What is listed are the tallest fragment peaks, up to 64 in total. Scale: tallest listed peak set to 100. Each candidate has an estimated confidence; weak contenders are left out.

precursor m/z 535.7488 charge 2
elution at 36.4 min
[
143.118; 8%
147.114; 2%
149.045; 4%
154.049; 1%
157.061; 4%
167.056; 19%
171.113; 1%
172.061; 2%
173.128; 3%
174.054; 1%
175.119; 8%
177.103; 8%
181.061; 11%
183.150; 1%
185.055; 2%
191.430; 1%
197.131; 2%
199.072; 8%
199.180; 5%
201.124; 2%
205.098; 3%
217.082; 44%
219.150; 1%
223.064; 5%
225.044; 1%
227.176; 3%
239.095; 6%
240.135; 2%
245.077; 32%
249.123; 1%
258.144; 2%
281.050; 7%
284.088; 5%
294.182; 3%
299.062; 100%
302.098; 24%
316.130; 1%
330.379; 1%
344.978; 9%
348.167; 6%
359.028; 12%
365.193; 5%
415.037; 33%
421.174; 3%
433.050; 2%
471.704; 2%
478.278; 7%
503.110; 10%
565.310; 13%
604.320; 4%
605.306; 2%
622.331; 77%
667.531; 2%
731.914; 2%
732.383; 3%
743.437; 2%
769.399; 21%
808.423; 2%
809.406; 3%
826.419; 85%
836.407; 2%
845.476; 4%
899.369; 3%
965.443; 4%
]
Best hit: DEGFGSLW(kyn)R
Conf.: strong, 90%
Modified residues: oxidation to kynurenine on W8; Calculated monoisotopic mass: 1069.4829 Da; Measured neutral mass: 1069.483 Da
What each peak is:
y1+ 175.119
y2+ 365.193
y3+ 478.278
y4+ 565.310
y5+ 622.331
y6+ 769.399
y7+ 826.419
b2+ 245.077
b3+ 302.098
y2-NH3+ 348.167
y5-H2O+ 604.320
y5-NH3+ 605.306
b3-H2O+ 284.088
a2+ 217.082
internal SL-CO 173.128
internal GF-CO 177.103
internal SL 201.124
internal GF 205.098
internal GSL-H2O 240.135
internal GSL 258.144

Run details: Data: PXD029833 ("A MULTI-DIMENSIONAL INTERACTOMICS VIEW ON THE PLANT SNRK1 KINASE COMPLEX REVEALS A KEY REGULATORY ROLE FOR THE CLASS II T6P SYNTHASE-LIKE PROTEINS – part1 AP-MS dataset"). The sample under study is from Arabidopsis thaliana. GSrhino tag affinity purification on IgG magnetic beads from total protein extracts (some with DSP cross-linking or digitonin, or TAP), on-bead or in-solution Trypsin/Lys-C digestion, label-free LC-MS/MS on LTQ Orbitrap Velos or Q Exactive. Digestion: trypsin.